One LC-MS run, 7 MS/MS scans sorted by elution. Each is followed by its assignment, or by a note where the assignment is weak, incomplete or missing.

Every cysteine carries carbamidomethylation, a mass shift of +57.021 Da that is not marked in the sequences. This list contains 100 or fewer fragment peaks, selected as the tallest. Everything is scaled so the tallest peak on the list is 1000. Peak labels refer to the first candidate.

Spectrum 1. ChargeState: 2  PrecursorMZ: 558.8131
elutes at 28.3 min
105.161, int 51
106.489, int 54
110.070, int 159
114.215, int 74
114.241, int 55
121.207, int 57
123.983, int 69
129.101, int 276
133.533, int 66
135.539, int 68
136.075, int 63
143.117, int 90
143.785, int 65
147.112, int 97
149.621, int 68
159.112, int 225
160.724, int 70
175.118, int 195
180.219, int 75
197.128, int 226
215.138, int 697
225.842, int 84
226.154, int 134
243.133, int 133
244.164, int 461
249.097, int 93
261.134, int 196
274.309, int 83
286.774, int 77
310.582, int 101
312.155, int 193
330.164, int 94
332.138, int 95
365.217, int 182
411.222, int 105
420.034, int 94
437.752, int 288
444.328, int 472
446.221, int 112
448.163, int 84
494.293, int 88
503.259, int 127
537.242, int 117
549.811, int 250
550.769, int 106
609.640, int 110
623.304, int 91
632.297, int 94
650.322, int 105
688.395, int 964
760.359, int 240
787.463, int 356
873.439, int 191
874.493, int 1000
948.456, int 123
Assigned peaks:
y(1) +R	175.12
y(3) +K[+28.0313]L	444.33
y(5) +ED	688.40
y(6) +V	787.46
y(7) +S	874.49
y(7)^2	437.75
y(8)^2 +L	494.29
b(2) +EL	243.13
b(3) +S	330.16
b(3)-18	312.16
b(4)-18	411.22
a(2)	215.14
parent-18^2	549.81
Ranked matches:
#1 ELSVEDK[+28.0313]LR (confidence 0.85)

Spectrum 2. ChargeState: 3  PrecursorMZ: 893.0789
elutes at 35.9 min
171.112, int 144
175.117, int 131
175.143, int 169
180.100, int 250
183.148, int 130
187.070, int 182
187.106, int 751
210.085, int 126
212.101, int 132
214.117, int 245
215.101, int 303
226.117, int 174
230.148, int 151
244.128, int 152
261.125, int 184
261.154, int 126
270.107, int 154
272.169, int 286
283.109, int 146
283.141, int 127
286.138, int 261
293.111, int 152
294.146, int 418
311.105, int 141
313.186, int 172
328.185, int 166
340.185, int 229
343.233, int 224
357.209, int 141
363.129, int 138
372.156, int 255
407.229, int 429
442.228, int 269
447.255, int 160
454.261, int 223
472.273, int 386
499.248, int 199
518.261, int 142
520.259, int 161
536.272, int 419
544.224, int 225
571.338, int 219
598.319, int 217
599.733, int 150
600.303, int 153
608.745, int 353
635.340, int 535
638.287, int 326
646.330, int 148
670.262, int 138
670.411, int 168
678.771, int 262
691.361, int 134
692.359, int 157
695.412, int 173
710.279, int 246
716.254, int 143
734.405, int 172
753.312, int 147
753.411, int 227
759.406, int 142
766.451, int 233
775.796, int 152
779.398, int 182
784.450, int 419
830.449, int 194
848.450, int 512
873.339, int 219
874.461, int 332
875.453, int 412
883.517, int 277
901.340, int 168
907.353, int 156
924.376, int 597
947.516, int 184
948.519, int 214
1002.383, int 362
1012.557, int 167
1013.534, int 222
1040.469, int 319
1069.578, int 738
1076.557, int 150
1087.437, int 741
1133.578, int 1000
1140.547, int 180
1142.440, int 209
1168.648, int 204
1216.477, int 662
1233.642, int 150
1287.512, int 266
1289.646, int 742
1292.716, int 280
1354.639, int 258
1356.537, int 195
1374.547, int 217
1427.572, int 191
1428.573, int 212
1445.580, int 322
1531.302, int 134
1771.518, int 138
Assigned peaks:
y(2) +M[+15.9949]K	294.15
y(3) +L	407.23
y(4) +E	536.27
y(5) +V	635.34
y(6) +V	734.41
y(7) +N	848.45
y(8) +V	947.52
y(9) +E	1076.56
y(10) +G	1133.58
b(2) +DV	215.10
b(6)	638.29
b(7) +N[+0.9840]	753.31
b(9) +GN	924.38
b(10) +Y	1087.44
b(10)^2	544.22
b(11) +E	1216.48
b(11)^2	608.75
b(12) +A	1287.51
b(13) +S	1374.55
b(14) +A	1445.58
y(2)-64	230.15
y(3)-64	343.23
y(4)-64	472.27
y(4)-18	518.26
y(5)-64	571.34
y(6)-64	670.41
y(7)-64	784.45
y(8)-64	883.52
y(9)-64	1012.56
y(10)-64	1069.58
y(11)-64	1168.65
b(9)-17	907.35
b(11)-18^2	599.73
b(13)-18	1356.54
b(13)-18^2	678.77
b(14)-18	1427.57
a(2)	187.11
int. AV	171.11
int. GE	187.07
int. VN	214.12
int. LM[+15.9949]	261.13
int. VGE	286.14
int. YE	293.11
int. VNV	313.19
int. VVE	328.19
int. EVNV	442.23
y(8)+i	948.52
b(14)-18+i	1428.57
Ranked matches:
#1 DVTNAHN[+0.9840]GNYEASAVGEVNVVELM[+15.9949]K (confidence 0.95)

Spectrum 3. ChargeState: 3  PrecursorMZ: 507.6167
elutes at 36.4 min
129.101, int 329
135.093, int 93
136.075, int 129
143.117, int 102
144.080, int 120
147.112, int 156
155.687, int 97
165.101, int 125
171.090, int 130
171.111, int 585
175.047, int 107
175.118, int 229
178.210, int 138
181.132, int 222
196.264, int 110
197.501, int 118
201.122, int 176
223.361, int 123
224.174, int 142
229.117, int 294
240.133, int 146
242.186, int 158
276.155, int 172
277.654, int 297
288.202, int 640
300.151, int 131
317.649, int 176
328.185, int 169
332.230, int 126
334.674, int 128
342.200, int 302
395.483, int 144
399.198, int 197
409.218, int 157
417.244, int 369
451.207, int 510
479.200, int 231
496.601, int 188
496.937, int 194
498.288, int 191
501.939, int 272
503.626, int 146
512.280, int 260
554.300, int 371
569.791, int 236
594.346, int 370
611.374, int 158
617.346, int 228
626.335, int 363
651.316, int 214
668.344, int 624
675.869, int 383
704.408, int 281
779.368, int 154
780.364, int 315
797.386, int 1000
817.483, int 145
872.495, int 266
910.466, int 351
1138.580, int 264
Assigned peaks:
y(1) +R	175.12
y(2) +I	288.20
y(3) +E	417.24
y(4) +H	554.30
y(4)^2	277.65
y(5) +N	668.34
y(5)^2	334.67
y(6) +E	797.39
y(6)^2	399.20
y(7) +L	910.47
y(8)^2 +L	512.28
y(9) +D	1138.58
y(9)^2	569.79
y(10)^2 +L	626.34
y(11)^2 +V	675.87
b(1) +[+42.0106]-K	171.11
b(4) +VLD	498.29
b(5) +L	611.37
y(5)-17	651.32
y(6)-18	779.37
y(6)-17	780.36
b(5)-17	594.35
a(1)	143.12
a(2)	242.19
parent-17^3	501.94
int. LD-28	201.12
int. LD	229.12
int. VLD	328.19
int. LDL	342.20
Ranked matches:
#1 [+42.0106]-KVLDLLENHEIR (confidence 0.90)

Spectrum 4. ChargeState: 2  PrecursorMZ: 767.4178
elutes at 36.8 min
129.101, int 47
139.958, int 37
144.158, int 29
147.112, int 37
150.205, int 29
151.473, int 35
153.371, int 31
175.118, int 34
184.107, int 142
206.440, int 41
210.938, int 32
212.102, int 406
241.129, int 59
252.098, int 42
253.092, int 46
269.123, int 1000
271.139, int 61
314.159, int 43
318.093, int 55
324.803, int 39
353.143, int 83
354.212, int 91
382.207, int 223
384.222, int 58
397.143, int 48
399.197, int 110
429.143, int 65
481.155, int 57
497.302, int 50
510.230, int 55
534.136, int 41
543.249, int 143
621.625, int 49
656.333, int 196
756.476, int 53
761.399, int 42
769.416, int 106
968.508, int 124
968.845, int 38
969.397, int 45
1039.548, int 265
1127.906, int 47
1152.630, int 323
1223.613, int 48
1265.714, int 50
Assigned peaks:
y(1) +K	147.11
y(3) +HD	399.20
y(5) +GS	543.25
y(6) +I	656.33
y(7) +I	769.42
y(9) +AQ	968.51
y(10) +A	1039.55
y(11) +L	1152.63
y(12) +I	1265.71
b(2) +[+26.0157]-NA	212.10
b(3) +G	269.12
b(4) +I	382.21
y(1)-18	129.10
b(3)-17	252.10
a(2)	184.11
a(3)	241.13
a(4)	354.21
int. HD	253.09
int. AAQ	271.14
int. LAAQ	384.22
int. GSHD	397.14
Ranked matches:
#1 [+26.0157]-NAGILAAQIIGSHDK (confidence 0.85)

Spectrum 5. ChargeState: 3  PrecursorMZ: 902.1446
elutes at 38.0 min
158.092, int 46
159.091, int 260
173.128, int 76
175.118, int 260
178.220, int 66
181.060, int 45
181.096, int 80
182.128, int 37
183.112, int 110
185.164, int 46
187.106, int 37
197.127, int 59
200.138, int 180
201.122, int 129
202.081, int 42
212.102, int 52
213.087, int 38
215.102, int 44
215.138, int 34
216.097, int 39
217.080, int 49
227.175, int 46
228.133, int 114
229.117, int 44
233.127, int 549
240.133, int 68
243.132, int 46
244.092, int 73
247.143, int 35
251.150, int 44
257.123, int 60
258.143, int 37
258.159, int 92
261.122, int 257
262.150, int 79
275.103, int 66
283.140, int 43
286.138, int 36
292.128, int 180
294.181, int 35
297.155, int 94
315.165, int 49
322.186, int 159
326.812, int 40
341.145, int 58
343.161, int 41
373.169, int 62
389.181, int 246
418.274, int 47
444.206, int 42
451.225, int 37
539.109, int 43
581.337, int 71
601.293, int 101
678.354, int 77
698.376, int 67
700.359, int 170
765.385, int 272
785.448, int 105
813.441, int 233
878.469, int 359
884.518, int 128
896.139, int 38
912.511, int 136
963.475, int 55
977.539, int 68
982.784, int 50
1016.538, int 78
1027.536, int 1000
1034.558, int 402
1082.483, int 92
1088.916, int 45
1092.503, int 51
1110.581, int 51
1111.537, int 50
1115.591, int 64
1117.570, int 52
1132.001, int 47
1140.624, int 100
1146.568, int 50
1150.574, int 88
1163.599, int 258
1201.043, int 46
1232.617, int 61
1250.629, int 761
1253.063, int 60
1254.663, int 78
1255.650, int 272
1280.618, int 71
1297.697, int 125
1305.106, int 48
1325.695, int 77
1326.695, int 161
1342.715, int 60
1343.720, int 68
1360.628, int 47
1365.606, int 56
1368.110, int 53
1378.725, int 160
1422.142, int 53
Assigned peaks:
y(1) +R	175.12
y(2) +F	322.19
y(3) +E	451.23
y(4)^2 +N	283.14
y(5) +L	678.35
y(6) +S	765.39
y(7) +I	878.47
y(8) +V	977.54
y(9) +G	1034.56
y(10) +E	1163.60
y(11) +S	1250.63
y(12) +K	1378.73
b(2) +IT	215.14
b(5) +DRD	601.29
b(6) +V	700.36
b(7) +I	813.44
b(8) +V	912.51
b(9) +D	1027.54
b(10) +I	1140.62
b(11) +N	1254.66
b(12) +A	1325.70
y(1)-17	158.09
y(10)-17	1146.57
y(11)-18	1232.62
b(2)-18	197.13
a(7)	785.45
a(8)	884.52
a(12)	1297.70
parent-17^3	896.14
int. IS-28	173.13
int. IS-18	183.11
int. DV-28	187.11
int. AK	200.14
int. IS	201.12
int. DV	215.10
int. NE-28	216.10
int. TD	217.08
int. IN	228.13
int. DI	229.12
int. NE	244.09
int. EGV	286.14
int. SLN-18	297.16
int. SLN	315.17
int. DIN	343.16
int. SEGV	373.17
int. SLNE	444.21
b(12)+i	1326.70
Ranked matches:
#1 ITDRDVIVDINAKSEGVISLNEFR via the M+1 peak (confidence 0.99)

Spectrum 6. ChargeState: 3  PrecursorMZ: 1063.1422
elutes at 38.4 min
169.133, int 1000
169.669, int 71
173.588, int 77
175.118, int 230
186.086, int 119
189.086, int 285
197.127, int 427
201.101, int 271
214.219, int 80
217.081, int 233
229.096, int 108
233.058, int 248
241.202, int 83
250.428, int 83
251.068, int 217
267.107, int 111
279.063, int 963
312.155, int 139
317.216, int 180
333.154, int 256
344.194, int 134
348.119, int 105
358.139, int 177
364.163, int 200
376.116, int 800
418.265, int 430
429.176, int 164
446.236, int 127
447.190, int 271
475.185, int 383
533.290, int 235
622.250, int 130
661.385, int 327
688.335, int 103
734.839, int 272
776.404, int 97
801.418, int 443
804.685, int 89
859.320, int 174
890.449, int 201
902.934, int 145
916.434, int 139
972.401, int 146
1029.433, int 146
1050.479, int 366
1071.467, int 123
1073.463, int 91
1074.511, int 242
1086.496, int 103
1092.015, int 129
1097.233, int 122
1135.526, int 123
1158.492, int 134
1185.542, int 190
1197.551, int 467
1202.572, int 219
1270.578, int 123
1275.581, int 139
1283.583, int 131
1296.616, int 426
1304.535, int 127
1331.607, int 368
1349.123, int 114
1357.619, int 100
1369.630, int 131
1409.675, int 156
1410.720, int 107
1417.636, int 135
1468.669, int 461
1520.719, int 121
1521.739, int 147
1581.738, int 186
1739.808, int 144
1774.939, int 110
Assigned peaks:
y(3) +GLK	317.22
y(4) +T	418.27
y(5) +D	533.29
y(6) +K	661.39
y(7) +D	776.40
y(8) +N	890.45
y(9) +C	1050.48
y(10) +F	1197.55
y(11) +V	1296.62
y(22)^2	1283.58
y(26)^2	1520.72
b(3) +M[+15.9949]DP[+15.9949]	376.12
b(4) +V	475.19
b(5) +F	622.25
a(3)	348.12
a(4)	447.19
int. FGQ	333.15
int. FGQL	446.24
Ranked matches:
#1 M[+15.9949]DP[+15.9949]VFGQLSFDDHEQIVFCNDKDTGLK (confidence 0.35)

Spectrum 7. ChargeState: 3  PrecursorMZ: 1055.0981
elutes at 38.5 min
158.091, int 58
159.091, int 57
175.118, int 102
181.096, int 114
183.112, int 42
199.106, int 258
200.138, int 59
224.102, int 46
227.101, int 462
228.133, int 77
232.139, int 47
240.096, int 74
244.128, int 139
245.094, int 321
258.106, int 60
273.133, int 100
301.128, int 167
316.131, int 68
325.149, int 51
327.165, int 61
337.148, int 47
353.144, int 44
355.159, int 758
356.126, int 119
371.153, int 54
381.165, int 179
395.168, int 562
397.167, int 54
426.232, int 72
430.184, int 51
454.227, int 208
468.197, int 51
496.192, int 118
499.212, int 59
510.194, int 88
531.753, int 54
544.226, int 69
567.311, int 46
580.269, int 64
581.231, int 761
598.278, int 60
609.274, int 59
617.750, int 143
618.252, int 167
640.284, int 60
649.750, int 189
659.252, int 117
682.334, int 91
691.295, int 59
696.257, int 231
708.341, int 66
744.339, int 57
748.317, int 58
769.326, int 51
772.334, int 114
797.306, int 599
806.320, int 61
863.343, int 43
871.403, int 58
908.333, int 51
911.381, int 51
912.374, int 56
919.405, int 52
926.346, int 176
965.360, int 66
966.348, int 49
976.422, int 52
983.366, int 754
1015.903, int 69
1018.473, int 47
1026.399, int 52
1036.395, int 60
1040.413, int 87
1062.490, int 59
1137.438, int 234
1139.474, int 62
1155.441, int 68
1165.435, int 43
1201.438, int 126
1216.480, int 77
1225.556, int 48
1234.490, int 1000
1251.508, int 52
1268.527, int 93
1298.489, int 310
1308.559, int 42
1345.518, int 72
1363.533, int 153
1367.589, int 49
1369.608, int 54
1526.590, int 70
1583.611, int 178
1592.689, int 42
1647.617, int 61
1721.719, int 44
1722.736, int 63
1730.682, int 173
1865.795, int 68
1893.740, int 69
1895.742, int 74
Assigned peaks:
y(1) +R	175.12
y(2) +G	232.14
y(3) +M[+31.9898]	395.17
y(4) +D	510.19
y(5) +A	581.23
y(6) +D	696.26
y(7) +T	797.31
y(8) +E	926.35
y(9) +G	983.37
y(11) +M[+15.9949]A	1201.44
y(12) +P	1298.49
y(12)^2	649.75
y(15) +GYE	1647.62
b(4)	371.15
b(5) +Q	499.21
b(6) +V	598.28
b(12)	1369.61
b(16)	1865.80
y(1)-17	158.09
y(8)-18	908.33
y(9)-18	965.36
y(9)-17	966.35
y(10)-18	1036.40
y(11)-64	1137.44
y(12)-64	1234.49
y(12)-64^2	617.75
y(13)-64	1363.53
y(14)-64	1526.59
y(15)-64	1583.61
y(16)-64	1730.68
y(17)-64	1893.74
b(3)-18	224.10
b(4)-18	353.14
b(6)-18	580.27
int. AGE-18	240.10
int. AGE	258.11
int. PM[+15.9949]A	316.13
int. PEQ-18	337.15
int. PEQ	355.16
int. GWH	381.17
int. PEQV	454.23
int. DGWH	496.19
int. GWHY	544.23
int. PEQVI	567.31
int. PEQVID	682.33
immonium W	159.09
y(12)-64^2+i	618.25
Ranked matches:
#1 GSPEQVIDGWHYFGYEPM[+15.9949]AGETDADM[+31.9898]GR (confidence 0.90)

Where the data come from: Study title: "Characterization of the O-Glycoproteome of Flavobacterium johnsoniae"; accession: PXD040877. Source species: Flavobacterium johnsoniae UW101. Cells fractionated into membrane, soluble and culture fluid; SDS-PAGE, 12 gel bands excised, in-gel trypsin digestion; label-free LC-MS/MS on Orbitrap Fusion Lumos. The sample: strain: UW101; material: soluble fraction; extract: SDS-PAGE gel bands, trypsin digest. The digest was prepared with trypsin. Spectra from Orbitrap Fusion Lumos.